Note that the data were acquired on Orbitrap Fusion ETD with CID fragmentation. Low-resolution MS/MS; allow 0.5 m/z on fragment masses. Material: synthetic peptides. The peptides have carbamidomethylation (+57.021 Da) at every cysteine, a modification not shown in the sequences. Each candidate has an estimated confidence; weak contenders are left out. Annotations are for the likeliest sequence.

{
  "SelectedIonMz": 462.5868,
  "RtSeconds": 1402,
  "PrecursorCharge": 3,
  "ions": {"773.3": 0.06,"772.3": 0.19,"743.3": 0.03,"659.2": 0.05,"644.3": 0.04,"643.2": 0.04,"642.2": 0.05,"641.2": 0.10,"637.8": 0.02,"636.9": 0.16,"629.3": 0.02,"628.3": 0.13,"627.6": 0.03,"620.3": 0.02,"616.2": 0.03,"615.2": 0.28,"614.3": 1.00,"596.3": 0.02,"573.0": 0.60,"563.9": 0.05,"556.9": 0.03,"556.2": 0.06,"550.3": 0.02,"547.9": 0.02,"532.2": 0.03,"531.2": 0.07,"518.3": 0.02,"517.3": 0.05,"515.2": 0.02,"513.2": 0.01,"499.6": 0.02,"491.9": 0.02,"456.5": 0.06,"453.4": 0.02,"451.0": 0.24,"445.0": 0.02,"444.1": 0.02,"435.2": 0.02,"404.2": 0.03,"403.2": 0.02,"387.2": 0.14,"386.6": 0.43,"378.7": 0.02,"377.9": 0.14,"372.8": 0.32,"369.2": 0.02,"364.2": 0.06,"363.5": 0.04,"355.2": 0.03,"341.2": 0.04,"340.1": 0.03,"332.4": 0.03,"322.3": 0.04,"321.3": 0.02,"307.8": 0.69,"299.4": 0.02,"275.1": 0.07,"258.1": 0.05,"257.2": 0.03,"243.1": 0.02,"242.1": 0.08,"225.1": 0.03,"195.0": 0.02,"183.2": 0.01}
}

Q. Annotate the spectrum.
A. 275.1 y2, 404.2 y3, 517.3 y4, 614.3 y5, 307.8 y5²⁺, 743.3 y6, 573.0 y9²⁺, 636.9 y10²⁺, 242.1 b2, 322.3 b5²⁺, 772.3 b6, 386.6 b6²⁺, 435.2 b7²⁺, 491.9 b8²⁺, 556.2 b9²⁺, 258.1 y2-NH3, 225.1 b2-NH3, 377.9 b6-H2O²⁺, 518.3 y4 iso1, 615.2 y5 iso1, 773.3 b6 iso1

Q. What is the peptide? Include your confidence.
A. LQKCLEPLEQK (99%)

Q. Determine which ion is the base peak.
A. The ion observed at m/z 614.3 is y5. It represents the last 5 residues (PLEQK), charge 1+.

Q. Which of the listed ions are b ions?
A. b2, b5, b6, b7, b8 and b9.